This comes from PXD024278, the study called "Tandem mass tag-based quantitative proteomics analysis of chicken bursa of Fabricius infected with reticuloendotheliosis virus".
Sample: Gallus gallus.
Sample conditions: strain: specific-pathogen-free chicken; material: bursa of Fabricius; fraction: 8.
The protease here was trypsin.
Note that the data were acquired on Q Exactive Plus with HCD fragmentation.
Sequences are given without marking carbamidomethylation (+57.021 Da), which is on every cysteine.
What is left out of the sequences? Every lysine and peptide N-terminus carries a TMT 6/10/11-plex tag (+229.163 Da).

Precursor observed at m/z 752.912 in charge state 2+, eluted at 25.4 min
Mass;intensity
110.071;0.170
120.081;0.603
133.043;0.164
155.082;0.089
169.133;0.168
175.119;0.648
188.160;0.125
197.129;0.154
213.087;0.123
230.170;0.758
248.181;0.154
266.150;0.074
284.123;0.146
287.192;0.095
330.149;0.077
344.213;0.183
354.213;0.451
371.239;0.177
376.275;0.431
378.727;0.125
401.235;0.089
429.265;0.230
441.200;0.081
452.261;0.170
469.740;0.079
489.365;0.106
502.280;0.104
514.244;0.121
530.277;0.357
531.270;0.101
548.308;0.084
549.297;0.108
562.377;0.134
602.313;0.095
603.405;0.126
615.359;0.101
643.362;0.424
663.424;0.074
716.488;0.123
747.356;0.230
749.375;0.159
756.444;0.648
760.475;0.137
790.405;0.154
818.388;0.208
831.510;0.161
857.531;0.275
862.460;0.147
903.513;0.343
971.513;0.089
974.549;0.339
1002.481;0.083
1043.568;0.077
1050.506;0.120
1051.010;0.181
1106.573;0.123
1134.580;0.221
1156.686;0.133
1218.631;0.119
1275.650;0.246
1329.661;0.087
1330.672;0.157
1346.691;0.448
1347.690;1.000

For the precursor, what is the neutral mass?
By the relation M = (m/z − 1.00728) × 2, M is 1503.809 Da.

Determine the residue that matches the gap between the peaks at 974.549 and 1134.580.
Delta = 160.031; match: cysteine (C) with carbamidomethylation (residue mass 160.031).

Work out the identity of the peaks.
175.119: y1 +R; 371.239: y3 +PV; 531.270: y4 +C; 602.313: y5 +A; 749.375: y6 +F; 862.460: y7 +L; 1218.631: y11; 287.192: b1 +G; 344.213: b2 +G; 401.235: b3 +G; 530.277: b4 +E; 643.362: b5 +I; 756.444: b6 +L; 903.513: b7 +F; 974.549: b8 +A; 1134.580: b9 +C; 354.213: y3-NH3; 514.244: y4-NH3; 502.280: a4; 120.081: imm F; 133.043: imm C(cam); 230.170: whole tag

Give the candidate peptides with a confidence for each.
GGGEILFACPVR (confident)

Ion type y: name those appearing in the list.
y1, y3, y4, y5, y6, y7 and y11.